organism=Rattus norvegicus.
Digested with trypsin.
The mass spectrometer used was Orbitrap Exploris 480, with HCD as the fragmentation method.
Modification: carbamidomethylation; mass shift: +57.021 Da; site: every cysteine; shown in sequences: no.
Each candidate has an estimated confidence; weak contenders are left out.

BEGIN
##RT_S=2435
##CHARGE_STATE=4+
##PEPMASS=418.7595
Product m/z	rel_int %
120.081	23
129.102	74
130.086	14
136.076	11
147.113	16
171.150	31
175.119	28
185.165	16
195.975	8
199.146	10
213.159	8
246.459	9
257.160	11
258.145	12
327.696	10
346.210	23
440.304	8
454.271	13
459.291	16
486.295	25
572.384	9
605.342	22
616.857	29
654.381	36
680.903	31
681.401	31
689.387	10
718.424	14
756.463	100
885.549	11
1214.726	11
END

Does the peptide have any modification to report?
No.

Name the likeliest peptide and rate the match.
1) VVIKSNFKPSLLAQK	firm, 99%

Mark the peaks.
- 756.463: y_7+
- 129.102: y_1-H2O+
- 681.401: y_12++ isotope
- 171.150: a_2+
- 680.903: y_12++
- 616.857: y_11++
- 346.210: y_3+
- 120.081: imm. F
- 459.291: y_4+
- 185.165: internal VI-CO
- 147.113: y_1+
- 130.086: y_1-NH3+
- 454.271: y_12+++
- 258.145: y_2-NH3+
- 257.160: y_2-H2O+
- 199.146: b_2+
- 572.384: y_5+
- 213.159: internal VI

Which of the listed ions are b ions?
b2.

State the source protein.
AP-2 complex subunit mu (Ap2m1, P84092), residues 305 to 319.

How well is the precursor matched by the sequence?
Calc. m/z 418.7594, error +0.3 ppm.

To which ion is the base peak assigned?
The annotation at m/z 756.463 is y_7+, which stands for the last 7 residues (PSLLAQK), charge 1+.